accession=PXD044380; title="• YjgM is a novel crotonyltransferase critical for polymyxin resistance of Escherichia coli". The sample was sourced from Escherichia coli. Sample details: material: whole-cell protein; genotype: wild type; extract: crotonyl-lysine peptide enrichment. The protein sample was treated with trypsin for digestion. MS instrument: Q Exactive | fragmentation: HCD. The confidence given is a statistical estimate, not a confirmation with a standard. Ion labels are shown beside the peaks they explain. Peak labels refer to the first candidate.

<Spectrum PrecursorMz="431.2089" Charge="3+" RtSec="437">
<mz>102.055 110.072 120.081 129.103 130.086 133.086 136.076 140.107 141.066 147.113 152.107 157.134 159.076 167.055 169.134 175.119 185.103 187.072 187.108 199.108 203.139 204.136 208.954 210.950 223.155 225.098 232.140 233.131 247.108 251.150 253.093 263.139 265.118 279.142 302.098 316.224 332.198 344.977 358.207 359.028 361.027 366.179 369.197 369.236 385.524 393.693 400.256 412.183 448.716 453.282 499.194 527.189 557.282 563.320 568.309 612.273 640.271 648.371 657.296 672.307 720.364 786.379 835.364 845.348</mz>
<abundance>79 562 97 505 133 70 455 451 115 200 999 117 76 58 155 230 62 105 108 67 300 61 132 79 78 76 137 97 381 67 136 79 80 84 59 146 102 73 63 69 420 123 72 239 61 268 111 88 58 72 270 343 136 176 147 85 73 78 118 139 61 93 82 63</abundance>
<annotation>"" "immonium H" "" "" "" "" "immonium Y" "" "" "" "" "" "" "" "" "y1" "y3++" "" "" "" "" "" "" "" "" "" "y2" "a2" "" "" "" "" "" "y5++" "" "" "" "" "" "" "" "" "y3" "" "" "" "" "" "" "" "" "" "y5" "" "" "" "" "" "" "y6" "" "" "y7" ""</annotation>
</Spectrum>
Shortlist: {"M[+15.9949]LK[+68.0262]YDSTHGR": "low, 60%"}
Observed mass: 1290.605 Da